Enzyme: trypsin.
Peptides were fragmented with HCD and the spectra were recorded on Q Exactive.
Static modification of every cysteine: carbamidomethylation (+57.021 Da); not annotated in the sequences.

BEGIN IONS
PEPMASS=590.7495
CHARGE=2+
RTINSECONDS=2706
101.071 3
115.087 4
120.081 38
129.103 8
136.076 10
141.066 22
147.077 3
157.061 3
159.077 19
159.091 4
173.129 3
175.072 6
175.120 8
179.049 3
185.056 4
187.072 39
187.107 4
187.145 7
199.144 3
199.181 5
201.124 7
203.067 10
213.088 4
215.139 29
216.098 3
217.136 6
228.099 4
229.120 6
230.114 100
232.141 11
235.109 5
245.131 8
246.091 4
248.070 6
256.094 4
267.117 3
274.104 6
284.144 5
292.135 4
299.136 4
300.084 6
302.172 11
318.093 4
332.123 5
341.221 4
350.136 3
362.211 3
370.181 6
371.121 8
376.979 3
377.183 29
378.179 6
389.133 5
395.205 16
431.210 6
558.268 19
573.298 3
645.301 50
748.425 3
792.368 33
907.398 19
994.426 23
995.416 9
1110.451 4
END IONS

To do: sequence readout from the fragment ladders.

The neutral mass calculated from the precursor m/z 590.7495 and charge 2+ is 1179.484 Da.

The y series is read from the C-terminus and starts from water plus a proton (19.018):
y1 175.120: +156.102 = R
y2 232.141: +57.021 = G
y3 395.205: +163.064 = Y
y4 558.268: +163.063 = Y
y5 645.301: +87.033 = S
y6 792.368: +147.067 = F
y7 907.398: +115.030 = D
y8 994.426: +87.028 = S
Delta mass, final y ion to intact peptide (MH+): 186.07 = a gap that may be W, or A + D, or E + G (this step gives no order)

b-ion series, N-terminus onward, starting at 1.007 (a proton):
b? 187.072: +186.065 = a gap that may be W, or A + D, or E + G (this step gives no order)
b? 274.104: +87.032 = S
b? 389.133: +115.029 = D

The steps fix [186.065]SDFSYYGR, where a mass stands for residues that they leave open.

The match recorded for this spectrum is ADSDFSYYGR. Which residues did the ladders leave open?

186.065: AD, 186.064 by calculation
Whole peptide: calculated 1179.483 Da, measured 1179.484.

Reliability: 0.99
Fragment assignments:
ion	m/z
Imm-F	120.081
Imm-Y	136.076
a2+	159.077
int DS-CO	175.072
y1+	175.120
int DS-H2O	185.056
b2+	187.072
int DS	203.067
y2+	232.141
int FS	235.109
b3-H2O+	256.094
b3+	274.104
int DSD-H2O	300.084
int DSD	318.093
int SDF-H2O	332.123
int SDF	350.136
b4-H2O+	371.121
y3-NH3+	378.179
b4+	389.133
y3+	395.205
y4+	558.268
y5+	645.301
y6+	792.368
y7+	907.398
y8+	994.426